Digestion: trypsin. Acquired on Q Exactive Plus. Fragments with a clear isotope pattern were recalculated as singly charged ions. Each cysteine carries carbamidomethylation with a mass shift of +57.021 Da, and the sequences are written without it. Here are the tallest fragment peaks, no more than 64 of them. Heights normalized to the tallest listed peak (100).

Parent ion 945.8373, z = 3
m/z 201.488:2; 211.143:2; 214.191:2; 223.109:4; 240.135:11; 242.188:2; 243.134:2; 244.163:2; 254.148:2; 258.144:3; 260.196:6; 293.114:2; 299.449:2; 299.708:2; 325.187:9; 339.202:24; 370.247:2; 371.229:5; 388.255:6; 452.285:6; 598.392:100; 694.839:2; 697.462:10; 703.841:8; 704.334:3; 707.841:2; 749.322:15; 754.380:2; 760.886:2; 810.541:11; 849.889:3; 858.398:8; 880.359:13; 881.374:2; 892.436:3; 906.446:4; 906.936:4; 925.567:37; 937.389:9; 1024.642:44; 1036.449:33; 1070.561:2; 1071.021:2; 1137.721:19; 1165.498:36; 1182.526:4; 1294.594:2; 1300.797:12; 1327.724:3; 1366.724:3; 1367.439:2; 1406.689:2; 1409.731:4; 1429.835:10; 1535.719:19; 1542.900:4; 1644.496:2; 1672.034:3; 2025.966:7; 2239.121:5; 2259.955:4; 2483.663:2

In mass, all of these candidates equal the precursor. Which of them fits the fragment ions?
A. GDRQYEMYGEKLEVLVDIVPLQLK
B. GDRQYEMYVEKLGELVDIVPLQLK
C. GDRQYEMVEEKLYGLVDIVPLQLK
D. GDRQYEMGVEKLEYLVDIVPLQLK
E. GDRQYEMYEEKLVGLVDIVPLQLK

Answer: D
Matched b and y ions stand at 13 for A, 13 for B, 13 for C, 22 for D and 13 for E.

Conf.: high, 99%
Peak annotations: 598.392 = y5; 1024.642 = y9; 925.567 = y8; 1165.498 = b10; 1036.449 = b9; 339.202 = int PLQ; 1535.719 = b13; 1137.721 = y10; 749.322 = b6; 880.359 = b7; 1300.797 = y11; 810.541 = y7; 240.135 = int EK-H2O; 1429.835 = y12; 697.462 = y6; 937.389 = b8; 703.841 = b12²⁺; 2025.966 = b17; 260.196 = y2; 388.255 = y3; 452.285 = int PLQL; 371.229 = y3-NH3; 1542.900 = y13; 906.446 = b15²⁺; 258.144 = int EK; 849.889 = b14²⁺; 1406.689 = b12; 211.143 = int PL; 293.114 = int YE; 694.839 = b12-H2O²⁺; 243.134 = int LE; 370.247 = y3-H2O; 242.188 = y2-H2O